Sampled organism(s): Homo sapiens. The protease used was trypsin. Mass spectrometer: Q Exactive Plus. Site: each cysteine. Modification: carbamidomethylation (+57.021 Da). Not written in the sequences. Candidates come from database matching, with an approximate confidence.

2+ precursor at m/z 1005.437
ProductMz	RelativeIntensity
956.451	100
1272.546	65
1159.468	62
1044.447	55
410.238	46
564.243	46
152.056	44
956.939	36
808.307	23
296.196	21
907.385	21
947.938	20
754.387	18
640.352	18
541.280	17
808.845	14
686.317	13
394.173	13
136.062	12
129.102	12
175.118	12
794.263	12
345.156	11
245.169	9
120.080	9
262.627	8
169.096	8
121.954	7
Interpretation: S[+79.9663]LINMVLDHVEDMEER (99%)
PTMs: phosphorylation on S1
Calculated mass: 2008.8635 Da
Explained intensity: 73%
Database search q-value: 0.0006
Neutral mass: 2008.859 Da
What each peak is: 175.118 y1; 296.196 b3-H3PO4; 345.156 int. NMV; 394.173 b3; 410.238 b4-H3PO4; 541.280 b5-H3PO4; 564.243 y4; 640.352 b6-H3PO4; 686.317 y11++; 808.307 y6; 808.845 y13++; 907.385 y7; 956.451 prec-H3PO4++; 1044.447 y8; 1159.468 y9; 1272.546 y10